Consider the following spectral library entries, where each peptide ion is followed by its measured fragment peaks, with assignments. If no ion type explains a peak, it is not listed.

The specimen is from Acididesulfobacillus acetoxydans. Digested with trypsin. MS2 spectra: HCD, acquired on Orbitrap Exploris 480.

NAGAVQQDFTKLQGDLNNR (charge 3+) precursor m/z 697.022
peak 101.071 31 "immonium Q"
peak 120.081 37 "immonium F"
peak 158.093 63 "a2"
peak 175.120 100 "y1"
peak 186.088 58 "b2"
peak 243.111 32 "b3"
peak 314.149 37 "b4"
peak 516.291 35 "y4"
peak 688.336 74 "y6"
peak 766.387 26 "y13-17^2"
peak 774.891 25 "y13^2"
peak 816.402 47 "y7"
peak 830.419 78 "y14-17^2"
peak 838.925 44 "y14^2"
peak 888.464 52 "y15^2"
peak 929.488 89 "y8"
peak 943.974 26 "y17-17^2"
peak 952.497 76 "y17^2"
Assignment confidence: confident, 99%

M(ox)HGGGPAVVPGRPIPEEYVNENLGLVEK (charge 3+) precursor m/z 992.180
peak 129.103 9 "y1-18"
peak 147.114 20 "y1"
peak 221.104 50 "b2-64"
peak 258.146 16 "y2-18"
peak 276.156 20 "y2"
peak 278.127 8 "b3-64"
peak 285.103 92 "b2"
peak 342.124 25 "b3"
peak 375.224 28 "y3"
peak 392.169 10 "b5-64"
peak 399.146 15 "b4"
peak 456.169 36 "b5"
peak 545.335 24 "y5"
peak 566.791 9 "b12^2"
peak 624.259 11 "b7"
peak 658.420 9 "y6"
peak 659.330 10 "b8-64"
peak 671.861 17 "b14^2"
peak 723.326 33 "b8"
peak 758.396 18 "b9-64"
peak 772.462 9 "y7"
peak 784.904 8 "b16^2"
peak 822.397 37 "b9"
peak 849.432 9 "b17^2"
peak 930.971 13 "b18^2"
peak 943.170 23 "y27^3"
peak 970.848 47 "p-64^3"
peak 971.182 98 "p-64^3 13C"
peak 980.499 16 "b19^2"
peak 986.176 13 "p-18^3"
peak 986.510 36 "p-17^3"
peak 1015.538 11 "y9"
peak 1077.077 69 "y19^2"
peak 1126.613 41 "y20^2"
peak 1159.062 17 "b22^2"
peak 1176.143 12 "y21^2"
peak 1244.117 11 "b24^2"
peak 1244.616 23 "b24^2 13C"
peak 1260.185 42 "y23^2"
peak 1288.695 14 "y24^2"
peak 1289.207 28 "y24^2 13C"
peak 1300.662 11 "b25^2"
peak 1337.210 8 "y26-17^2"
peak 1345.723 100 "y26^2"
peak 1632.822 9 "y14"
Assignment confidence: confident, 99%